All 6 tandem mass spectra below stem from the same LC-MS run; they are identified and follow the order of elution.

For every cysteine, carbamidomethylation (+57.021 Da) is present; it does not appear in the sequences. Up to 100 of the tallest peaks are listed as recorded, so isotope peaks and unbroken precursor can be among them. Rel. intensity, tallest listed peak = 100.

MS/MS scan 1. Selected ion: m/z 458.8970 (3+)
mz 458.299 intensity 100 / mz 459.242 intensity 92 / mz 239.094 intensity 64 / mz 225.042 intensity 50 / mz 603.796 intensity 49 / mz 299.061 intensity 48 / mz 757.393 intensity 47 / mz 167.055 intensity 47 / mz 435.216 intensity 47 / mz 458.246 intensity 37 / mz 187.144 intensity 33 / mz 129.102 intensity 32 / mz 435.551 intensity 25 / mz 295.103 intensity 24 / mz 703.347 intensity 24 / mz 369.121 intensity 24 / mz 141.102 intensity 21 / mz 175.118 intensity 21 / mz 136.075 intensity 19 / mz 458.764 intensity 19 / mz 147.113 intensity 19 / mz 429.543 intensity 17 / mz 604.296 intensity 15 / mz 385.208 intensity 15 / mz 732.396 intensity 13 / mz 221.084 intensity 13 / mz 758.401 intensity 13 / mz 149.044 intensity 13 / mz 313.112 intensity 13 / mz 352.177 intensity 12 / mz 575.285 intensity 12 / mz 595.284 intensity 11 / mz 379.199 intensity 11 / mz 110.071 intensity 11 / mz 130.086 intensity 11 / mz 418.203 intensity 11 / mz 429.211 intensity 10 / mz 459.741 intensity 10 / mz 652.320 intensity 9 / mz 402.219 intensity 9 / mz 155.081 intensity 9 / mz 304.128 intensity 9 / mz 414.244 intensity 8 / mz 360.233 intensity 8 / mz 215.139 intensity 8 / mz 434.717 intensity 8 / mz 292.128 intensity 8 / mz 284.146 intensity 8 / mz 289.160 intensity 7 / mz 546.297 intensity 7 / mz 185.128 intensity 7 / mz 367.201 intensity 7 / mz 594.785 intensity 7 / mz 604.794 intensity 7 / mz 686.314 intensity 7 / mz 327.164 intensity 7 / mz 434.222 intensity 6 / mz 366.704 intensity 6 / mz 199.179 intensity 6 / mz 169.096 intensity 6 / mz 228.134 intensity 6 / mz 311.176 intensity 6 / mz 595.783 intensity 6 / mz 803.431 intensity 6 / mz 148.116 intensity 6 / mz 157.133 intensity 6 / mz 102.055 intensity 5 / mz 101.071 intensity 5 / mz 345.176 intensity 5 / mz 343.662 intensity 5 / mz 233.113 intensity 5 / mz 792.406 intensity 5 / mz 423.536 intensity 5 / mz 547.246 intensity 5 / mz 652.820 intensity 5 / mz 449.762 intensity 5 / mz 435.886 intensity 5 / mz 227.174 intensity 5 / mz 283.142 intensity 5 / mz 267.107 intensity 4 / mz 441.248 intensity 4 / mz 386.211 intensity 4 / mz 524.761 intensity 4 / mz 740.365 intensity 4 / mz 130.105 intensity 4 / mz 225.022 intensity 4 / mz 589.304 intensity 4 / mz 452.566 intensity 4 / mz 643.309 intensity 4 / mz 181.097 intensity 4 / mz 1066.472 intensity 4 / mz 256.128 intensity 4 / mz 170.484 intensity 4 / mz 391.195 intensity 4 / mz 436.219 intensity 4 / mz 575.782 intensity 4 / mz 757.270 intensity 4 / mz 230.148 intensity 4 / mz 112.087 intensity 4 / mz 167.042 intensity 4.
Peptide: APGTYQPNKENR - 0.99
Calculated monoisotopic mass: 1373.6688 Da
Ions assigned: 101.071 immonium Q; 102.055 immonium E; 112.087 immonium R-NH3; 136.075 immonium Y; 141.102 a2; 169.096 b2; 175.118 y1; 256.128 int. PGT; 289.160 y2; 327.164 b4; 379.199 y6^2; 418.203 y3; 434.222 y7-H2O^2; 434.717 y7-NH3^2; 435.216 y11^3; 435.551 y11^3+i; 435.886 y11^3+2i; 436.219 y11^3+3i; 524.761 y8^2; 546.297 y4; 547.246 int. PGTYQ; 575.285 y9^2; 575.782 y9^2+i; 594.785 y10-H2O^2; 595.284 y10-NH3^2; 595.783 y10-NH3^2+i; 603.796 y10^2; 604.296 y10^2+i; 604.794 y10^2+2i; 643.309 y5-NH3; 652.320 y11^2; 652.820 y11^2+i; 740.365 y6-NH3; 757.393 y6; 758.401 y6+i

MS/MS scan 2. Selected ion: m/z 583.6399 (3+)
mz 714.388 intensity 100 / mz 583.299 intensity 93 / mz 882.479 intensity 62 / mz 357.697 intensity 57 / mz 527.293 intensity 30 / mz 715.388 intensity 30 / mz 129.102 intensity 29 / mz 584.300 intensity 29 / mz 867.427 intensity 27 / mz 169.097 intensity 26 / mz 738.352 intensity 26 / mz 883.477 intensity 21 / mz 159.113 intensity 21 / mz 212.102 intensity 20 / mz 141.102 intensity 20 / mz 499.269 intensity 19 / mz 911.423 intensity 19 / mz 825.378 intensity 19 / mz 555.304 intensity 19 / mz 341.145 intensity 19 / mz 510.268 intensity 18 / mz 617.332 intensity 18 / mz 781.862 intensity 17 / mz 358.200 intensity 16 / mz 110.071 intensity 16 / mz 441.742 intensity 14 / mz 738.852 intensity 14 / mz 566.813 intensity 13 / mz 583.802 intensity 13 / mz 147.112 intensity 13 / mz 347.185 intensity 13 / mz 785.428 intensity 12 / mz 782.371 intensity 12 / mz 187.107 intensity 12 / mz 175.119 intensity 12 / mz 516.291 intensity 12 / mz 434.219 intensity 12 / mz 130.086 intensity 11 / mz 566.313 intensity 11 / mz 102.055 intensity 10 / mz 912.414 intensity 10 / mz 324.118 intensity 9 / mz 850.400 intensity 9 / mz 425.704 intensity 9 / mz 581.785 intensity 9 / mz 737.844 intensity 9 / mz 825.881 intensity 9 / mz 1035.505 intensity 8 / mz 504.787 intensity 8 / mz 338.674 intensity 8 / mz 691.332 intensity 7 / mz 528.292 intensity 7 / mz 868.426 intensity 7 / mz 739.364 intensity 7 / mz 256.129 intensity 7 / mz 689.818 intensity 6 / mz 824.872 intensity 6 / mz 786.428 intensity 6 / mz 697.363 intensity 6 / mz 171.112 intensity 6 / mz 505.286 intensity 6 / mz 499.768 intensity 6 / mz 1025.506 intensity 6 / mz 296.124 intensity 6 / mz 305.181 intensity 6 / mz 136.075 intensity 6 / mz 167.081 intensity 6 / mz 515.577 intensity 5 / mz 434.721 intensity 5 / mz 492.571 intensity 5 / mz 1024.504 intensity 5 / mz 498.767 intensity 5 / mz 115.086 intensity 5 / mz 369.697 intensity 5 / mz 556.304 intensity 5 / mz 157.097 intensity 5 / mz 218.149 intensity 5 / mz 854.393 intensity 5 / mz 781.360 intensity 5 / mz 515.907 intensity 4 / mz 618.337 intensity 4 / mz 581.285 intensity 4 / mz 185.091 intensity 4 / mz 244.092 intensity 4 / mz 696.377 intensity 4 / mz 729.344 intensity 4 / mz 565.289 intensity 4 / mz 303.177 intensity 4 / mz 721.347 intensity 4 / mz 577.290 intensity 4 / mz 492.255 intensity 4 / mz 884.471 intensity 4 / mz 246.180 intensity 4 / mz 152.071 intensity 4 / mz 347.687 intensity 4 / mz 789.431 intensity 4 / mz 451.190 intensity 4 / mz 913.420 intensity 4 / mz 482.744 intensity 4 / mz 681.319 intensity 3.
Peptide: KNGLNPNEPAPTNVQR - 0.99
Calculated monoisotopic mass: 1747.8965 Da
Ions assigned: 102.055 immonium E; 141.102 int. PA-CO; 169.097 int. PA; 171.112 int. GL; 175.119 y1; 212.102 int. NP; 244.092 int. NE; 303.177 y2; 341.145 int. PNE; 357.697 y6^2; 358.200 y6^2+i; 369.697 b7^2; 425.704 b8-NH3^2; 434.219 b8^2; 434.721 b8^2+i; 441.742 y8^2; 482.744 b9^2; 499.269 y4-NH3; 510.268 b5-NH3; 516.291 y4; 527.293 b5; 528.292 b5+i; 617.332 y5; 618.337 y5+i; 696.377 y6-H2O; 697.363 y6-NH3; 714.388 y6; 715.388 y6+i; 785.428 y7; 786.428 y7+i; 850.400 b8-NH3; 867.427 b8; 868.426 b8+i; 882.479 y8; 883.477 y8+i
Probably co-isolated: VSSPSEHLGYNSNASAK (3+), giving 147.112 y1; 187.107 b2; 218.149 y2; 305.181 y3; 577.290 y6; 691.332 y7; 854.393 y8; 911.423 y9; 1024.504 y10

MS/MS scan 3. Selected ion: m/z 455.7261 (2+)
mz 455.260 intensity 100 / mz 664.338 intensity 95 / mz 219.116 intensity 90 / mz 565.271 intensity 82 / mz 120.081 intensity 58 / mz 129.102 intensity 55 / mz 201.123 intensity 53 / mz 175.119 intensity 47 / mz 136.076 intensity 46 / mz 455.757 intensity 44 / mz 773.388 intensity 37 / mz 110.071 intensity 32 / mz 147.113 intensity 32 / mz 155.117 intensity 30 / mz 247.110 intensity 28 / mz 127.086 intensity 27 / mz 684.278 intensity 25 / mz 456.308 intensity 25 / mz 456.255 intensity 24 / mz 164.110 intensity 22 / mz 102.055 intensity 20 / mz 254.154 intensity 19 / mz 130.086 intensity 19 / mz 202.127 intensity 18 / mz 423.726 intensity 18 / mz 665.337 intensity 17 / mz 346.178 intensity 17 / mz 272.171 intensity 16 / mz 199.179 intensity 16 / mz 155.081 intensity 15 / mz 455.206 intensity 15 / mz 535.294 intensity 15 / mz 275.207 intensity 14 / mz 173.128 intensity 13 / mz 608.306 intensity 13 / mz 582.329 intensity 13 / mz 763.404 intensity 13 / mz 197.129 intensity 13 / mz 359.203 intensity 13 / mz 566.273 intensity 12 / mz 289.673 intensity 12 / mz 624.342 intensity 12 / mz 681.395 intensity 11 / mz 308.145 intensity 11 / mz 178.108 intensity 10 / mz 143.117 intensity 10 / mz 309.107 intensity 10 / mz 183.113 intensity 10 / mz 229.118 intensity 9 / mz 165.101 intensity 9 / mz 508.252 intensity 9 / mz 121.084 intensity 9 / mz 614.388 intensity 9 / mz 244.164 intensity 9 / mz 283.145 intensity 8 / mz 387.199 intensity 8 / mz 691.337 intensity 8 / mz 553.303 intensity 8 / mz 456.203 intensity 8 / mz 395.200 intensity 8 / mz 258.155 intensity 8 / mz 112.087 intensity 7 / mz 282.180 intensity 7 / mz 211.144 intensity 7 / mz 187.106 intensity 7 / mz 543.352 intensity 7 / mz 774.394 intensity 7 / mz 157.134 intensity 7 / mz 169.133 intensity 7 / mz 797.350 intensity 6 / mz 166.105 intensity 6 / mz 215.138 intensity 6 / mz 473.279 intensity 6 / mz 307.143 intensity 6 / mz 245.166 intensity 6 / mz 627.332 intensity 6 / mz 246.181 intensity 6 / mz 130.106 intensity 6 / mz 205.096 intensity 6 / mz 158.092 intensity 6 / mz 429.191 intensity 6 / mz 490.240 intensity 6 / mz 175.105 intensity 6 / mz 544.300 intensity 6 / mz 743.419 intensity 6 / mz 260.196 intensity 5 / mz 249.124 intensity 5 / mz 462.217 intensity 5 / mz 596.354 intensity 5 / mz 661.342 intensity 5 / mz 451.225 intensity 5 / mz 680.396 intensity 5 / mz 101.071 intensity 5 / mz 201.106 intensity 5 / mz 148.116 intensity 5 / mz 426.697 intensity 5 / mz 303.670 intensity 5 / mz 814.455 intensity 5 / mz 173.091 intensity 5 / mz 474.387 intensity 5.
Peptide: M[+15.9949]VVGGFER - 0.99
Calculated monoisotopic mass: 909.4378 Da; From protein: Lysine--tRNA ligase (AXG93_2852s1540, A0A176WLD0); Organism: Marchantia polymorpha
Ions assigned: 102.055 immonium E; 112.087 immonium R-NH3; 120.081 immonium F; 121.084 immonium F+i; 158.092 y1-NH3; 175.119 y1; 183.113 b2-CH4SO; 219.116 a2; 247.110 b2; 282.180 b3-CH4SO; 346.178 b3; 423.726 prec-CH4SO^2; 451.225 y3; 490.240 y4-H2O; 508.252 y4; 565.271 y5; 566.273 y5+i; 664.338 y6; 665.337 y6+i; 763.404 y7

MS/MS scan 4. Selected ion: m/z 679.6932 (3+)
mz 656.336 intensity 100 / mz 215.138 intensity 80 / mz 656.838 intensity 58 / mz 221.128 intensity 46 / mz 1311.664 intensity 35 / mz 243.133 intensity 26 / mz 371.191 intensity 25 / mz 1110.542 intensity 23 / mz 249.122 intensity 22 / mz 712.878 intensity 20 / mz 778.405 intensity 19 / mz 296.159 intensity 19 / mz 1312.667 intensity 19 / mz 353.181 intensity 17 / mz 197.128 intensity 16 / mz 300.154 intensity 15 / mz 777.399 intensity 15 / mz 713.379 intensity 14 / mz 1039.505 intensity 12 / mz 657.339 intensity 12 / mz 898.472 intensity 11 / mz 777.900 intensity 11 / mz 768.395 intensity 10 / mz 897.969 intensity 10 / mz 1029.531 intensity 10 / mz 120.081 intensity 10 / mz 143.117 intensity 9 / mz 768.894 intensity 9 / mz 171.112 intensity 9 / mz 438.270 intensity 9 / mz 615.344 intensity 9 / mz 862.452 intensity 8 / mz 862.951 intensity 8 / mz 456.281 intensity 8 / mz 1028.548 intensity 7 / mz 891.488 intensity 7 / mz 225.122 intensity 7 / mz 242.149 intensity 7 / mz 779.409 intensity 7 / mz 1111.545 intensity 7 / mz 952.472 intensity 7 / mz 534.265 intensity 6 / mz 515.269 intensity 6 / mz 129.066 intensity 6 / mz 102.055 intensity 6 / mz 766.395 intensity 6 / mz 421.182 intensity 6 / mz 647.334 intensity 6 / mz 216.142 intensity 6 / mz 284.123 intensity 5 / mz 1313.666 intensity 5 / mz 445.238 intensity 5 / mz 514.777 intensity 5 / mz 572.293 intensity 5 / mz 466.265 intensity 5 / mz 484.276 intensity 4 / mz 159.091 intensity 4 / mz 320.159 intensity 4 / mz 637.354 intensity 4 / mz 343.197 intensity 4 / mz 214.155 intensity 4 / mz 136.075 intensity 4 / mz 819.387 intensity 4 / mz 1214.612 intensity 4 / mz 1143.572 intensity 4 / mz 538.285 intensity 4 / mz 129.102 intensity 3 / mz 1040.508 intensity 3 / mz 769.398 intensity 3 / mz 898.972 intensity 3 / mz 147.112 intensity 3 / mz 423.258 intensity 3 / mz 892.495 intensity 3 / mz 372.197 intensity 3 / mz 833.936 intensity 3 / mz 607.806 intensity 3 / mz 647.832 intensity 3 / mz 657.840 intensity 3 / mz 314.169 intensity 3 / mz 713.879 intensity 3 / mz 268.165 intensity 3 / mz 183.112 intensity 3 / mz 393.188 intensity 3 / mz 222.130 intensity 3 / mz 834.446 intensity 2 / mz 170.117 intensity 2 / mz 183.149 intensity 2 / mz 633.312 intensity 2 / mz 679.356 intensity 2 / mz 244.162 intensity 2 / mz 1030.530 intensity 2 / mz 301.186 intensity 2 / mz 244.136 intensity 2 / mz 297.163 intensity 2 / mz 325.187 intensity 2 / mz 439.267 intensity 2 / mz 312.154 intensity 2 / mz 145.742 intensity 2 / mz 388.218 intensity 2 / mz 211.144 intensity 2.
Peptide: EIAGIEIPADHIYGLGSGPK - 0.99
Calculated monoisotopic mass: 2036.0579 Da; From protein: Uncharacterized protein (AXG93_1712s1610, A0A176W0F3); Organism: Marchantia polymorpha
Ions assigned: 102.055 a1; 129.066 int. AG; 129.102 y1-H2O; 136.075 immonium Y; 143.117 int. GI-CO; 147.112 y1; 171.112 int. GI; 183.149 int. IP-CO; 211.144 int. IP; 215.138 a2; 216.142 a2+i; 225.122 b2-H2O; 242.149 int. IAG; 243.133 b2; 244.136 b2+i; 244.162 y2; 284.123 int. PAD; 296.159 b3-H2O; 297.163 b3-H2O+i; 300.154 int. GIE; 301.186 y3; 314.169 b3; 343.197 a4; 353.181 b4-H2O; 371.191 b4; 372.197 b4+i; 388.218 y4; 421.182 int. PADH; 445.238 y5; 456.281 a5; 466.265 b5-H2O; 484.276 b5; 514.777 y10^2; 534.265 int. PADHI; 572.293 y11^2; 607.806 y12^2; 615.344 y7; 647.334 y13-H2O^2; 647.832 y13-H2O^2+i; 656.336 y13^2; 656.838 y13^2+i; 657.339 y13^2+2i; 657.840 y13^2+3i; 712.878 y14^2; 713.379 y14^2+i; 713.879 y14^2+2i; 768.395 y15-H2O^2; 768.894 y15-H2O^2+i; 769.398 y15-H2O^2+2i; 777.399 y15^2; 777.900 y15^2+i; 778.405 y8; 779.409 y8+i; 833.936 y16^2; 862.452 y17^2; 862.951 y17^2+i; 891.488 y9; 892.495 y9+i; 897.969 y18^2; 898.472 y18^2+i; 898.972 y18^2+2i; 1028.548 y10; 1143.572 y11; 1214.612 y12; 1311.664 y13; 1312.667 y13+i; 1313.666 y13+2i
Probably co-isolated: TFASWEVDYLK (2+), giving 249.122 b2; 320.159 b3; 423.258 y3; 538.285 y4; 637.354 y5; 766.395 y6; 952.472 y7; 1039.505 y8; 1110.542 y9

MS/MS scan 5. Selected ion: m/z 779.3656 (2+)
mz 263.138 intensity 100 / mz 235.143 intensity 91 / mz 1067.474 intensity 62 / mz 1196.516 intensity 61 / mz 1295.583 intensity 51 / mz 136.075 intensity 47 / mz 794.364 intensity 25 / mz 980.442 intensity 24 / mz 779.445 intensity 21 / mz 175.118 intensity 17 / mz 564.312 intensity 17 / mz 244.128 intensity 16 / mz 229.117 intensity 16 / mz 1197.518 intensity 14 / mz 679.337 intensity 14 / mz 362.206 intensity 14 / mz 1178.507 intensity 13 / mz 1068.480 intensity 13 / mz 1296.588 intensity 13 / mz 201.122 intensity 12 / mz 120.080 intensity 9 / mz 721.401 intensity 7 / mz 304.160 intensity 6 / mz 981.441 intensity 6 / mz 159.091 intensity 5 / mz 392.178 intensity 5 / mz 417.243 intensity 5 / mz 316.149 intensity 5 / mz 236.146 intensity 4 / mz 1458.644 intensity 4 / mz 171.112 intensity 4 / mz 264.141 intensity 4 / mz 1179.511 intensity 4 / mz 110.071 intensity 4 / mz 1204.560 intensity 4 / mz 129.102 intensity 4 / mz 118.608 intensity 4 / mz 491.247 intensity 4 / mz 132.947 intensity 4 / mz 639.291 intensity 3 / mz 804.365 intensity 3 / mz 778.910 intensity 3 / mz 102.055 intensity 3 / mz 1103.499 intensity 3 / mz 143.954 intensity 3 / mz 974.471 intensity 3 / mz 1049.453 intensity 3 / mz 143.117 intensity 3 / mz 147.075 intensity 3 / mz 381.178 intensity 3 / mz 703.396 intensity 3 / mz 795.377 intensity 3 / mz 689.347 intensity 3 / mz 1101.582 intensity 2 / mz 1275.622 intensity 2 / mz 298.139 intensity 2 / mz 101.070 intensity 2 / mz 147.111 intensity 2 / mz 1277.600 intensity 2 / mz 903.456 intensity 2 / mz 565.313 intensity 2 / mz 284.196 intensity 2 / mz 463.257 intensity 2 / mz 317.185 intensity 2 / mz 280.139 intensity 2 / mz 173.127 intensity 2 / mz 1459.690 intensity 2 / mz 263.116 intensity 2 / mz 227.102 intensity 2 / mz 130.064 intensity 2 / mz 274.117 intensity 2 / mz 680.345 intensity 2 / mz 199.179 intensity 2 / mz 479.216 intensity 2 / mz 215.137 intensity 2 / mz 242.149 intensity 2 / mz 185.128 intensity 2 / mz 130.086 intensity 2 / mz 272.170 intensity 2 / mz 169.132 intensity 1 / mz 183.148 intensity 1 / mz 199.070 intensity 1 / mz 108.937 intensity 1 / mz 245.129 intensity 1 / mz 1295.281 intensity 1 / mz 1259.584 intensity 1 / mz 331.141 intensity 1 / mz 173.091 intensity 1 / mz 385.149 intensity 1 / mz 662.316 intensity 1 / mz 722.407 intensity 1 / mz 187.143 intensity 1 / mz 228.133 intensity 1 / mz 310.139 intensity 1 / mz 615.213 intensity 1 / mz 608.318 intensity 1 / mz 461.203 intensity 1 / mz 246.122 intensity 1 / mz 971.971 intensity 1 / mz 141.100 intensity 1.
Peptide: VYVESWDDFLER - 0.99
Calculated monoisotopic mass: 1556.7147 Da; From protein: Signal recognition particle 9 kDa protein (MARPO_0042s0050, A0A2R6X1M6); Organism: Marchantia polymorpha
Ions assigned: 102.055 immonium E; 120.080 immonium F; 136.075 immonium Y; 159.091 immonium W; 175.118 y1; 201.122 int. VE-CO; 229.117 int. VE; 235.143 a2; 236.146 a2+i; 246.122 int. SW-CO; 263.138 b2; 264.141 b2+i; 274.117 int. SW; 298.139 int. VES-H2O; 304.160 y2; 316.149 int. VES; 362.206 b3; 392.178 int. YVE; 417.243 y3; 463.257 a4; 491.247 b4; 564.312 y4; 565.313 y4+i; 639.291 y10-H2O^2; 662.316 y5-NH3; 679.337 y5; 680.345 y5+i; 794.364 y6; 980.442 y7; 981.441 y7+i; 1067.474 y8; 1068.480 y8+i; 1178.507 y9-H2O; 1179.511 y9-H2O+i; 1196.516 y9; 1197.518 y9+i; 1295.583 y10; 1296.588 y10+i; 1458.644 y11
Probably co-isolated: VALATEAVDGFYFR (2+), giving 171.112 b2; 284.196 b3; 804.365 y6; 974.471 y8; 1204.560 y10

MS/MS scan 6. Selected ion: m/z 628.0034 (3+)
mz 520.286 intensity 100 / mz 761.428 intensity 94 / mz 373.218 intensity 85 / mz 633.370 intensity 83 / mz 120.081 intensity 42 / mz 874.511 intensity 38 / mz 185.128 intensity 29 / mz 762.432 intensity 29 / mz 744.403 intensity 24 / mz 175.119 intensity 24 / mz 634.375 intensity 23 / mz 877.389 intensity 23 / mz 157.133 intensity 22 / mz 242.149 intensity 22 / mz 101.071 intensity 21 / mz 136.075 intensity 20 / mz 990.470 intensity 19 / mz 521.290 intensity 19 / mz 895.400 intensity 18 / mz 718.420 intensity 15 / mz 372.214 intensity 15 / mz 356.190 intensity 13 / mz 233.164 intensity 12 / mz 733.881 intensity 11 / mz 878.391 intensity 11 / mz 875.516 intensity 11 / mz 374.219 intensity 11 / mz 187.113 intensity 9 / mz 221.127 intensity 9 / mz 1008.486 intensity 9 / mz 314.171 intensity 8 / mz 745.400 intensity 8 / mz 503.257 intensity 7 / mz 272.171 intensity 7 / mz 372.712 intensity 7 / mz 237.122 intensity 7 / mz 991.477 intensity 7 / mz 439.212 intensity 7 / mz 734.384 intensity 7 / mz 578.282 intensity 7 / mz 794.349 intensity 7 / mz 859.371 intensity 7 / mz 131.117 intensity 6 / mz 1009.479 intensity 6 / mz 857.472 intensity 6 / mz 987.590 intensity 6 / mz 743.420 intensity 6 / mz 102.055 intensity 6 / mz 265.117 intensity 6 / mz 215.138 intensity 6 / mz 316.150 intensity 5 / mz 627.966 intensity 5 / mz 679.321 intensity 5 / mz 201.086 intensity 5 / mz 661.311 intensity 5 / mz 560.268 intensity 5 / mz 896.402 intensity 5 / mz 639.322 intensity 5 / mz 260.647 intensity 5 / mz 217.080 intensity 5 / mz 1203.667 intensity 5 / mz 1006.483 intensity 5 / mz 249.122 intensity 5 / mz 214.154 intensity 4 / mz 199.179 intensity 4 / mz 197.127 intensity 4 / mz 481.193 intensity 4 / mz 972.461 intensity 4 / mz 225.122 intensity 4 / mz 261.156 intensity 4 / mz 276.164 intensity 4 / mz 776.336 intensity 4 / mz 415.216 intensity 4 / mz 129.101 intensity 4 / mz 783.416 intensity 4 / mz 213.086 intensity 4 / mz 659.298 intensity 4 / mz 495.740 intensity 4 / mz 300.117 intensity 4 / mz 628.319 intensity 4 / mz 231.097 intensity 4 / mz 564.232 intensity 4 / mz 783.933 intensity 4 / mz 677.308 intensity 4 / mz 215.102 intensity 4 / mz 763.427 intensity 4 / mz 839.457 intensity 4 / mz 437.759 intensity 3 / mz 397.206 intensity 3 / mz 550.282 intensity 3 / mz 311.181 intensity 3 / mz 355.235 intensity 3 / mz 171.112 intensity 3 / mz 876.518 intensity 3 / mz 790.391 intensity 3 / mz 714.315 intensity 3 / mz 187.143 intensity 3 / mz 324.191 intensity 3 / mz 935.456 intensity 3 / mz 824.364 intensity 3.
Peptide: LAETYTDTLLQLFPTR - 0.99
Calculated monoisotopic mass: 1880.9884 Da
Ions assigned: 101.071 immonium Q; 102.055 immonium E; 120.081 immonium F; 136.075 immonium Y; 157.133 a2; 175.119 y1; 185.128 b2; 187.113 y3^2; 187.143 int. TL-CO; 197.127 int. TL-H2O; 201.086 int. AE; 213.086 int. ET-H2O; 214.154 int. LQ-CO; 215.138 int. TL; 217.080 int. TD; 231.097 int. ET; 233.164 int. LF-CO; 237.122 int. TY-CO; 242.149 int. LQ; 260.647 y4^2; 261.156 int. LF; 265.117 int. TY; 276.164 y2; 314.171 b3; 355.235 int. LLQ; 356.190 y3-NH3; 372.214 y6-H2O^2; 372.712 y6-H2O^2+i; 373.218 y3; 374.219 y3+i; 397.206 b4-H2O; 415.216 b4; 437.759 y7^2; 481.193 int. TYTD; 503.257 y4-NH3; 520.286 y4; 521.290 y4+i; 550.282 a5; 560.268 b5-H2O; 578.282 b5; 633.370 y5; 634.375 y5+i; 661.311 b6-H2O; 679.321 b6; 743.420 y6-H2O; 744.403 y6-NH3; 745.400 y6-NH3+i; 761.428 y6; 762.432 y6+i; 776.336 b7-H2O; 794.349 b7; 874.511 y7; 875.516 y7+i; 876.518 y7+2i; 877.389 b8-H2O; 878.391 b8-H2O+i; 895.400 b8; 896.402 b8+i; 987.590 y8; 990.470 b9-H2O; 991.477 b9-H2O+i; 1008.486 b9; 1203.667 y10

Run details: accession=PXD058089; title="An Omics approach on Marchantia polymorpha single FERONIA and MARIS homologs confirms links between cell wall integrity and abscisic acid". Source species: Marchantia polymorpha. Sample details: run type: fraction series; material: thallus with rhizoids; pooled conditions: Tak-1, Tak-2, Mpfer-1, Mpmri-1; extract: strong cation exchange fractionation; fraction: SCX fraction 8. Digestion was done with trypsin. Spectra from Q Exactive Plus, fragmentation method HCD.